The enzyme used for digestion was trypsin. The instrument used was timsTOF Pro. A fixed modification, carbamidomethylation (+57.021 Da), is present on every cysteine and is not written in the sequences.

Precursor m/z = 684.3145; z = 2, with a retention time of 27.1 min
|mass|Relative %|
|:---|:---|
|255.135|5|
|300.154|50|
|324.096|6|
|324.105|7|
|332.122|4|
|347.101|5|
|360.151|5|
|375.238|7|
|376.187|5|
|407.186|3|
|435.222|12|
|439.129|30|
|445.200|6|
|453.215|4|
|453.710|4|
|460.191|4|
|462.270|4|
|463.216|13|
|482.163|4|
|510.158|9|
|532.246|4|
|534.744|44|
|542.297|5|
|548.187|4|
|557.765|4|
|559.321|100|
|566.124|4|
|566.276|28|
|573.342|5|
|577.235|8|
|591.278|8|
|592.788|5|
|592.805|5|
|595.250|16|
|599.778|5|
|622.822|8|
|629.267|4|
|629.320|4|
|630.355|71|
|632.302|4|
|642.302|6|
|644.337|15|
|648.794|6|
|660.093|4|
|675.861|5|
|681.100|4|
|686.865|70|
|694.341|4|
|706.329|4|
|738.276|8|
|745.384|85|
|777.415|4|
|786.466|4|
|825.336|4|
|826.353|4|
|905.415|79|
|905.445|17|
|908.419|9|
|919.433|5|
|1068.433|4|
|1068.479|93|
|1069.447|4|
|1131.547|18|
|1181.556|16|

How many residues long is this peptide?
12 residues.

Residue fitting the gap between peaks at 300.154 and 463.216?
The interval measures 163.062 and matches tyrosine (Y), residue mass 163.063.

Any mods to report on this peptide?
No reportable modification.

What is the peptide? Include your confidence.
* DALYCDAPSSIR (0.99)

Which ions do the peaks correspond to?
300.154: b3
347.101: internal CDA
375.238: y3
435.222: a4
439.129: internal YCD
445.200: b4-H2O
453.215: y8 2+
462.270: y4
463.216: b4
534.744: y9 2+
542.297: y5-NH3
559.321: y5
591.278: y10 2+
630.355: y6
738.276: b6
745.384: y7
905.415: y8
1068.479: y9
1181.556: y10

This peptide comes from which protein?
Isoleucine--tRNA ligase (ileS, P0C123), residues 773 to 784.

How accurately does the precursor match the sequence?
Expected m/z 684.3166; deviation -3.1 ppm.